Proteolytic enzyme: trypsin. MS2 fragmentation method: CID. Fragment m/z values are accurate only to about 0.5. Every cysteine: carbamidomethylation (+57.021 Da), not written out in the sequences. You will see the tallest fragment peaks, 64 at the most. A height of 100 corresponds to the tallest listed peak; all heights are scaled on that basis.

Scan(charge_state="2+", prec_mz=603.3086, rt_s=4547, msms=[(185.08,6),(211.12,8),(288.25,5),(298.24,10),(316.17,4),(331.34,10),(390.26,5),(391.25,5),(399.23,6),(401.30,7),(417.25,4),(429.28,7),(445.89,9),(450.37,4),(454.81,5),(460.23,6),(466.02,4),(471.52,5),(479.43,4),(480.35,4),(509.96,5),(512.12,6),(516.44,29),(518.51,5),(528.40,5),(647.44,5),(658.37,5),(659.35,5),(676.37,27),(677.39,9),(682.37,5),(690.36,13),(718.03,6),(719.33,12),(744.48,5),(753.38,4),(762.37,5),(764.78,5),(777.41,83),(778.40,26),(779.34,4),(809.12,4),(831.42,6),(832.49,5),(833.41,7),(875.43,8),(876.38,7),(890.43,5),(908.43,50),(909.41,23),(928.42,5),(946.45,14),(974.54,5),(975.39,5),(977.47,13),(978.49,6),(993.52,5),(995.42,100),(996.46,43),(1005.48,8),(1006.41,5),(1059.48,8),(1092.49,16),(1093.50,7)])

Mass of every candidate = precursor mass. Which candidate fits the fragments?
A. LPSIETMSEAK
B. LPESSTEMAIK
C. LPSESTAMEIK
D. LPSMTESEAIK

Choice D, LPSMTESEAIK. In terms of matched b and y ions, the counts are 7 for A, 10 for B, 10 for C and 15 for D.

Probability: 0.99
Peak identities:
mz,ion
331.34,y(3)
460.23,y(4)
676.37,y(6)
777.41,y(7)
908.43,y(8)
454.81,y(8)++
995.42,y(9)
1092.49,y(10)
211.12,b(2)
298.24,b(3)
429.28,b(4)
875.43,b(8)
946.45,b(9)
1059.48,b(10)
658.37,y(6)-H2O
890.43,y(8)-H2O
445.89,y(8)-H2O++
977.47,y(9)-H2O
928.42,b(9)-H2O
401.30,a(4)
677.39,y(6) isotope
778.40,y(7) isotope
909.41,y(8) isotope
996.46,y(9) isotope
1093.50,y(10) isotope